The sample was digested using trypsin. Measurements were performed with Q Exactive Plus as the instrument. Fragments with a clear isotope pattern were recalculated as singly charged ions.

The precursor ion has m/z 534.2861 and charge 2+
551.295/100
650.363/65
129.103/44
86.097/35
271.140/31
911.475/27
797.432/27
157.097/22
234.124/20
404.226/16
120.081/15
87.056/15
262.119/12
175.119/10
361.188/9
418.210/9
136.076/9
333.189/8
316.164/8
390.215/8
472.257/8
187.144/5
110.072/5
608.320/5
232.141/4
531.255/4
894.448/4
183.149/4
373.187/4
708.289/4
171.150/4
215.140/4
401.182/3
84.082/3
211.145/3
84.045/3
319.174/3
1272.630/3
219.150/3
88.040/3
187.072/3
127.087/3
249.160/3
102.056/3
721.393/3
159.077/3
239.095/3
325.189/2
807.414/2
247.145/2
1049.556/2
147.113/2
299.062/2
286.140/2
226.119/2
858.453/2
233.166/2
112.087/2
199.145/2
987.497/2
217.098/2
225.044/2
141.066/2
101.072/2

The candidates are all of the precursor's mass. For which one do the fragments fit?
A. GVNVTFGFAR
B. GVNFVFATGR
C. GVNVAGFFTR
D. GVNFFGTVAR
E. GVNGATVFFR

The answer is B, GVNFVFATGR. The b and y ions that match come to 5 for A, 11 for B, 5 for C, 7 for D and 5 for E.

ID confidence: 0.99
Labelled peaks: y1+ (175.119) | y2+ (232.141) | y3+ (333.189) | y4+ (404.226) | y5+ (551.295) | y6+ (650.363) | y7+ (797.432) | y8+ (911.475) | b2+ (157.097) | b3+ (271.140) | b4+ (418.210) | y3-NH3+ (316.164) | y7-H2O++ (390.215) | y8-NH3+ (894.448) | b4-NH3+ (401.182) | a2+ (129.103) | internal-TG-H2O (141.066) | internal-TG (159.077) | internal-FV-CO (219.150) | internal-NF-CO (234.124) | internal-FV (247.145) | internal-NF (262.119) | internal-VNF (361.188) | N immonium (87.056) | R-NH3 immonium (112.087) | F immonium (120.081)